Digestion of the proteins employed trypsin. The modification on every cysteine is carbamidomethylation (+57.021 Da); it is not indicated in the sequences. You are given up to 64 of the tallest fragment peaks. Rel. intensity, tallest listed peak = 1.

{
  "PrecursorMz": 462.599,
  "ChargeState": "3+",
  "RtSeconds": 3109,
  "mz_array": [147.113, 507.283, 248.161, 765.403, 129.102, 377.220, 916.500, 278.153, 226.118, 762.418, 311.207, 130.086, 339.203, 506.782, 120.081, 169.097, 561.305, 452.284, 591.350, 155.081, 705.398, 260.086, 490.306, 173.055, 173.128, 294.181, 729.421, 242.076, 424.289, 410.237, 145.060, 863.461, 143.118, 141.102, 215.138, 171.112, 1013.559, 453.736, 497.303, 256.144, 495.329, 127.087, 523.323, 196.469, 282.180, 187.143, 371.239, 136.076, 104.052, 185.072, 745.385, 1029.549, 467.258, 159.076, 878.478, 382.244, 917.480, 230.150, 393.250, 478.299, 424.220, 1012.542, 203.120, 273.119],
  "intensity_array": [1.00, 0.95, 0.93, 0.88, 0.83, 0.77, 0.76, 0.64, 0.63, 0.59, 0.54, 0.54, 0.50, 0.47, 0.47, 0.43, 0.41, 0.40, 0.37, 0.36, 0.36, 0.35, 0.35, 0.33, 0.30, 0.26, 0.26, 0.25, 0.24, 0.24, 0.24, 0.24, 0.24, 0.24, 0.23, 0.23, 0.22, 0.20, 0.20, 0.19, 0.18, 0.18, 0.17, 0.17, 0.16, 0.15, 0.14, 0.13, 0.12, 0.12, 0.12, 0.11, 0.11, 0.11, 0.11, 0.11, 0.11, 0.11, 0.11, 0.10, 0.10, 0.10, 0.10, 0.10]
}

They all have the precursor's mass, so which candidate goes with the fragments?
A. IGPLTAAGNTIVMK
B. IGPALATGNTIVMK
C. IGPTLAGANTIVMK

IGPALATGNTIVMK, choice B.

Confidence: 99%
Fragment annotation: y_1 = 147.113, y_2 = 278.153, y_3 = 377.220, y_4 = 490.306, y_5 = 591.350, y_6 = 705.398, y_7 = 762.418, y_8 = 863.461, b_2 = 171.112, b_4 = 339.203, b_5 = 452.284, b_6 = 523.323, y_1-18 = 129.102, y_1-17 = 130.086, y_7-17 = 745.385, y_9-18 = 916.500, y_9-17 = 917.480, b_10-18 = 878.478, a_2 = 143.118, a_4 = 311.207, a_5 = 424.289, a_6 = 495.329, internal-GPA = 226.118, internal-TGN = 273.119, internal-PAL = 282.180, immonium M = 104.052